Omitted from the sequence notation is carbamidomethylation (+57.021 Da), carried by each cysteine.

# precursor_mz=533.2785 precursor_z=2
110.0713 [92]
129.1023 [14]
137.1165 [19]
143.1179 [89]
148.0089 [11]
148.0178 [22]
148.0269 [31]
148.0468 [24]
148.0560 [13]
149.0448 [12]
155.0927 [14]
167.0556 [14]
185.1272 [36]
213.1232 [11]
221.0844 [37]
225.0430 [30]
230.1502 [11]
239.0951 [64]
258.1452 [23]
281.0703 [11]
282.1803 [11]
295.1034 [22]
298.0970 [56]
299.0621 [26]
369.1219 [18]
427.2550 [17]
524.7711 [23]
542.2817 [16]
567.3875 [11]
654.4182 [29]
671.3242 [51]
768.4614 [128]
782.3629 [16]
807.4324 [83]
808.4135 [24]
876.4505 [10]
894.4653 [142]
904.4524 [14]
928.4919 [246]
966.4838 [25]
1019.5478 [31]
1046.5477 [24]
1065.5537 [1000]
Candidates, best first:
1. HCNSGLLVR[+10.0083] 0.99
Modified residues: a heavy SILAC label on R9 | Formula: C37[13C]6H74N12[15N]4O13S | Error: -0.0 ppm | Intensity explained: 64% | Backbone bonds with an ion: 6 of 8 | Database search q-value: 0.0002 | Source protein: CD27 antigen (CD27, P26842) | Residues: 86-94 | Taxon: Homo sapiens | Order not shown by the fragments: G5-L7
Peaks accounted for:
110.07  immonium H
185.13  y1
258.15  internal SGL
298.10  b2
524.77  p-NH3²⁺
567.39  y5
654.42  y6
768.46  y7
782.36  b7
928.49  y8
1065.55  p

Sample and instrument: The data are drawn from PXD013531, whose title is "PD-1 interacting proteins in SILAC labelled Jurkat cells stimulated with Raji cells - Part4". The sample derives from Homo sapiens. Jurkat-PD-1-OST cells mixed with SILAC heavy (Lys8/Arg10) Raji cells plus SEE, lysed in n-dodecyl-β-maltoside, Strep-Tactin affinity purification, trypsin digestion; Orbitrap Fusion Lumos HCD data-dependent acquisition. Sample details: strain: Jurkat T cells with heavy-labelled Raji B cells; material: PD-1-OST affinity-purified complexes from cell lysate; extract: Strep-Tactin affinity purification. Digest: trypsin. These spectra were measured on Orbitrap Fusion Lumos. Multiply charged fragments may be listed at their singly charged m/z, since the data were charge-deconvoluted.